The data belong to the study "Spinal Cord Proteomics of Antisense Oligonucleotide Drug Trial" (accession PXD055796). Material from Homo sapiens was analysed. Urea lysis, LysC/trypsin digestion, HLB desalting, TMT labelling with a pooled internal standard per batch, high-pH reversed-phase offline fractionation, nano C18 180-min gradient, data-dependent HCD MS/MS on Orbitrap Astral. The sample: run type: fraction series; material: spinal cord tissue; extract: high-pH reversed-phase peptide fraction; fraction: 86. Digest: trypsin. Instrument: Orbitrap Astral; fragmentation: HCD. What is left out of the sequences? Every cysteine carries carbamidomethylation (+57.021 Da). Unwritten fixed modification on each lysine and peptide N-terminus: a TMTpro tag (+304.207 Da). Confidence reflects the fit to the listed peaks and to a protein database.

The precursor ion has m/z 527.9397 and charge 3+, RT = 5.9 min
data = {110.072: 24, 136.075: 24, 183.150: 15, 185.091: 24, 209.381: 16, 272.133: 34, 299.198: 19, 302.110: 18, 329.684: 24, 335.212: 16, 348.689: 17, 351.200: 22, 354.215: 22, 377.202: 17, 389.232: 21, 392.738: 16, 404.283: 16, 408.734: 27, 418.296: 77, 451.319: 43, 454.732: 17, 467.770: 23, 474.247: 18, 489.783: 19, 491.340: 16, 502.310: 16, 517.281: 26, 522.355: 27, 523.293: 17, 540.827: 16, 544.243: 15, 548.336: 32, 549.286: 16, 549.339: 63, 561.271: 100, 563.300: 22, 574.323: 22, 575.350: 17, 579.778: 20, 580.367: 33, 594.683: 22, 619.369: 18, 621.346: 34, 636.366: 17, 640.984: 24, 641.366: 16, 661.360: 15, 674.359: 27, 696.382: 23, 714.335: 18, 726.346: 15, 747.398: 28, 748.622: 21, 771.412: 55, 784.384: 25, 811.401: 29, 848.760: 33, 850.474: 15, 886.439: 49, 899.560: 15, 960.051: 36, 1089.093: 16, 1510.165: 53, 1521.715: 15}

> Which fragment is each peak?
272.133: y2-NH3
377.202: y7-H2O++
418.296: b1
474.247: y4
544.243: y5-NH3
549.339: b2
561.271: y5
674.359: y6
696.382: b3
771.412: y7
811.401: b4
886.439: y8

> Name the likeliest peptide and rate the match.
LMM[Oxidation]DPLSGQNR
Match probability: 0.99
Alternatives: n/a

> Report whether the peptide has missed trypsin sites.
No missed sites.

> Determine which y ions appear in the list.
y4, y5, y6, y7 and y8.

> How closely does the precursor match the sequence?
From the calculated m/z, 527.9398, an error of -0.2 ppm follows.

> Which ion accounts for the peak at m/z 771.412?
Identity of m/z 771.412: y7 - the last 7 residues (PLSGQNR), charge 1+.